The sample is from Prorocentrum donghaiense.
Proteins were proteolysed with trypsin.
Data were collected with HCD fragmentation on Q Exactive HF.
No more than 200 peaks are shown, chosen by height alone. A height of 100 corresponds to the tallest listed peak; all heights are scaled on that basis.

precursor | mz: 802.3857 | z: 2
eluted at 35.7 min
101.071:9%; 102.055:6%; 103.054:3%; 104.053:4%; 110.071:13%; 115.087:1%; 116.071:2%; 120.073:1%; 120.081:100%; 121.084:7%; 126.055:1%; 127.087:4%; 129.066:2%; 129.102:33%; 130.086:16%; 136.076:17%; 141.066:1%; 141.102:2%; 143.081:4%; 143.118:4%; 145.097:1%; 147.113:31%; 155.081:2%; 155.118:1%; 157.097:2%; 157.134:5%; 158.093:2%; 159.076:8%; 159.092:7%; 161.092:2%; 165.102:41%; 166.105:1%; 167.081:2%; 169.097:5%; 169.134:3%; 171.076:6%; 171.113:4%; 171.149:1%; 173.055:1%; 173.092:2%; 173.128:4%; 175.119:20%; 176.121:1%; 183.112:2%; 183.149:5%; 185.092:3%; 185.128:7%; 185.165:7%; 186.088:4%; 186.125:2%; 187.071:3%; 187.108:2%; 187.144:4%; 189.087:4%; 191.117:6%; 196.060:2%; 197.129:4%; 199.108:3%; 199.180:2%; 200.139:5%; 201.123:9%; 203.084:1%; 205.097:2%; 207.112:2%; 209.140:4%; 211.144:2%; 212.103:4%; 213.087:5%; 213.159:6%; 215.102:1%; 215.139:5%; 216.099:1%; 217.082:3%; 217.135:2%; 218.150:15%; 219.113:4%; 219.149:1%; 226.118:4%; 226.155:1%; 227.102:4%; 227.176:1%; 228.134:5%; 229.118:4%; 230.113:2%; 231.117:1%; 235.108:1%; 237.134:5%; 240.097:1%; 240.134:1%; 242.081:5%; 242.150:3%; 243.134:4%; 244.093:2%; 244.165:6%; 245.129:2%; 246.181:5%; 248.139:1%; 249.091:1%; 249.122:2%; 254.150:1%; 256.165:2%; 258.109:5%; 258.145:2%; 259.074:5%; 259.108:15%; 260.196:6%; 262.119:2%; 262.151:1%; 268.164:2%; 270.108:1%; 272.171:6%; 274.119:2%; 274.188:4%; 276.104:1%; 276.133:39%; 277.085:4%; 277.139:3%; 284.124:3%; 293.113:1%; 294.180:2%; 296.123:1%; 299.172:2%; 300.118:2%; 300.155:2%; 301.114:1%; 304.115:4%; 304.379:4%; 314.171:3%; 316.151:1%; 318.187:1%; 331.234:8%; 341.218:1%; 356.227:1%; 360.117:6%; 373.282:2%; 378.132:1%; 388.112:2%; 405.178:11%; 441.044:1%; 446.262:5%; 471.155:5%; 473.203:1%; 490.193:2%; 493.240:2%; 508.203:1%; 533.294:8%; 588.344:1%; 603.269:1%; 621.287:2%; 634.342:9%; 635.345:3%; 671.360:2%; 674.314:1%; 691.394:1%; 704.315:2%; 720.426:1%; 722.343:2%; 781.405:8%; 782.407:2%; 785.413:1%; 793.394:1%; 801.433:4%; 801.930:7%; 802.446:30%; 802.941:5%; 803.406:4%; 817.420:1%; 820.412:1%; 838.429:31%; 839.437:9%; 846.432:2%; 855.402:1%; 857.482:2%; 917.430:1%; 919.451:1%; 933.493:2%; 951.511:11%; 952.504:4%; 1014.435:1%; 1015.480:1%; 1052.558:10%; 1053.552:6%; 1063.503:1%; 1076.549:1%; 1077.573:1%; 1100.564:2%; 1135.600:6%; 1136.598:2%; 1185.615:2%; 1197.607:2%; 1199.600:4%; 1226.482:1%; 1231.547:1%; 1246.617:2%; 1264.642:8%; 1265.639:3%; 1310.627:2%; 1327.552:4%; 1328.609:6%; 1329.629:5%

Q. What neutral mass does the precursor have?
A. Subtract 1.00728 from the m/z and multiply the result by 2: 1602.757 Da.

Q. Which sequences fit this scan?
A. {"FQEM(ox)TLGFTSDIAK": 0.99}

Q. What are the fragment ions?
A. 101.071 [immonium Q], 102.055 [immonium E], 104.053 [immonium M], 120.081 [immonium F], 121.084 [immonium F isotope], 129.102 [y_1-H2O+], 130.086 [y_1-NH3+], 143.118 [int(LG-CO)], 147.113 [y_1+], 157.134 [int(IA-CO)], 161.092 [int(TS-CO)], 171.076 [int(TS-H2O)], 171.113 [int(LG)], 185.128 [int(IA)], 187.144 [int(TL-CO)], 189.087 [int(TS)], 197.129 [int(TL-H2O)], 200.139 [y_2-H2O+], 201.123 [y_2-NH3+], 205.097 [int(GF)], 215.139 [int(TL)], 218.150 [y_2+], 229.118 [int(DI)], 230.113 [int(QE-CO)], 240.097 [int(QE-H2O)], 248.139 [a_2+], 249.091 [int(M(ox)T)], 249.122 [int(FT)], 258.109 [int(QE)], 259.074 [int(EM(ox)-H2O)], 259.108 [b_2-NH3+], 276.133 [b_2+], 277.085 [int(EM(ox))], 277.139 [b_2+ isotope], 300.155 [int(DIA)], 304.115 [int(TSD)], 316.151 [int(SDI)], 331.234 [y_3+], 378.132 [int(EM(ox)T)], 405.178 [b_3+], 446.262 [y_4+], 533.294 [y_5+], 634.342 [y_6+], 635.345 [y_6+ isotope], 781.405 [y_7+], 782.407 [y_7+ isotope], 793.394 [precursor-H2O++], 820.412 [y_8-H2O+], 838.429 [y_8+], 839.437 [y_8+ isotope], 933.493 [y_9-H2O+], 951.511 [y_9+], 1052.558 [y_10+], 1135.600 [y_11-CH4SO+], 1136.598 [y_11-CH4SO+ isotope], 1199.600 [y_11+], 1264.642 [y_12-CH4SO+], 1265.639 [y_12-CH4SO+ isotope], 1310.627 [y_12-H2O+]

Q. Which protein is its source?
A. ATP synthase subunit a, chloroplastic (PCOR1329_LOCUS80645, A0ABN9XX93, Prorocentrum cordatum), residues 116 to 129 (other genes whose proteins hold it: 2).

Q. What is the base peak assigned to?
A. The signal at m/z 120.081 corresponds to immonium F, namely the immonium ion of phenylalanine.

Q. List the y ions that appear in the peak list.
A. y1, y2, y3, y4, y5, y6, y7, y8, y9, y10 and y11.